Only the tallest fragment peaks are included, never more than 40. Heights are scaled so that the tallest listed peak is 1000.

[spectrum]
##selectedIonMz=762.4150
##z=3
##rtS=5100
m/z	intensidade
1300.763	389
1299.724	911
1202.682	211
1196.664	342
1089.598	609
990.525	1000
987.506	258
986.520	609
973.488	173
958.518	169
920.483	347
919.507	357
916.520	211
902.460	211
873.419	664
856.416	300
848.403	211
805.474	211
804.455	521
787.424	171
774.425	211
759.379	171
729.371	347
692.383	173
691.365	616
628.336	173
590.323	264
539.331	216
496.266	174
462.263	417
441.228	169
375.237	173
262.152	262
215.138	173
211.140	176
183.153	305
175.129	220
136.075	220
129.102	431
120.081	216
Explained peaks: y2 +SR 262.152; y3 +I 375.237; y4 +S 462.263; y5 +Q 590.323; y6 +T 691.365; y7 +L 804.455; y9 +AD 990.525; y10 +V 1089.598; y11 +L 1202.682; y12 +P 1299.724; b7 628.336; b8 +M 759.379; b9 +N 873.419; b10 +I 986.520; b12 +PL 1196.664; y7-NH3 787.424; y8-NH3 902.460; y9-NH3 973.488; b2-H2O^2+ 120.081; a10 958.518; internal LT 215.138
Putative IDs:
  KQGGLGSMNIPLVADLTQSISR 99%
Modified residues: none | Molecular formula: C97H169N29O32S | Error: +1.0 ppm | Order not shown by the fragments: K1-S7, A14-D15, S21-R22

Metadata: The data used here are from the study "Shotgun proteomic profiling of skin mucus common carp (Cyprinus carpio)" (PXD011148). Organism(s): Cyprinus carpio. Sample details: material: skin mucus; treatment: non-exposed control; group: non-exposed control. Digestion was done with trypsin. Instrument for these spectra: TripleTOF 5600.